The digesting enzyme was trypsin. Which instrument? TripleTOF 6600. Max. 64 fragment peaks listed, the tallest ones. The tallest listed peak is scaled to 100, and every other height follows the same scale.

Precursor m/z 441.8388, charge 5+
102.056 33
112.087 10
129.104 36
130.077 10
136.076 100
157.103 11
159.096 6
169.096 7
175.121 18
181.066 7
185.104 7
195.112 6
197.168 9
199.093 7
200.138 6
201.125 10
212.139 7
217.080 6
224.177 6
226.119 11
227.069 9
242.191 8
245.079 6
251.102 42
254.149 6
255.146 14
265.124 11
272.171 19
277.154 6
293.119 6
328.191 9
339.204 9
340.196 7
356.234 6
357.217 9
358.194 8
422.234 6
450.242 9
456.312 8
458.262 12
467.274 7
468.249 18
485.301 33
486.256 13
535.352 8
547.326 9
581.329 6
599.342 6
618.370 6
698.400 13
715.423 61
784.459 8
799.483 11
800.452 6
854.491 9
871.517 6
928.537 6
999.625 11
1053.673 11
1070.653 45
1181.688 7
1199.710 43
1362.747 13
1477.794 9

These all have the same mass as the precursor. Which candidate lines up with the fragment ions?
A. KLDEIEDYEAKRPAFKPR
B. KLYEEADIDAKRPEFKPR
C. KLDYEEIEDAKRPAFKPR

Candidate A. Matching the b and y ions to the spectrum gives 14 for A, 3 for B and 9 for C.

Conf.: 99%
Peak annotations: 102.056 -> imm E, 112.087 -> imm R-NH3, 136.076 -> imm Y, 169.096 -> int. PA, 175.121 -> y1, 200.138 -> int. AK, 224.177 -> b2-H2O, 255.146 -> y2-NH3, 272.171 -> y2, 339.204 -> b3-H2O, 357.217 -> b3, 458.262 -> a4, 468.249 -> b4-H2O, 486.256 -> b4, 547.326 -> y4, 581.329 -> b5-H2O, 599.342 -> b5, 618.370 -> y5, 698.400 -> y6-NH3, 715.423 -> y6, 854.491 -> y7-NH3, 871.517 -> y7, 999.625 -> y8, 1070.653 -> y9, 1181.688 -> y10-H2O, 1199.710 -> y10, 1362.747 -> y11, 1477.794 -> y12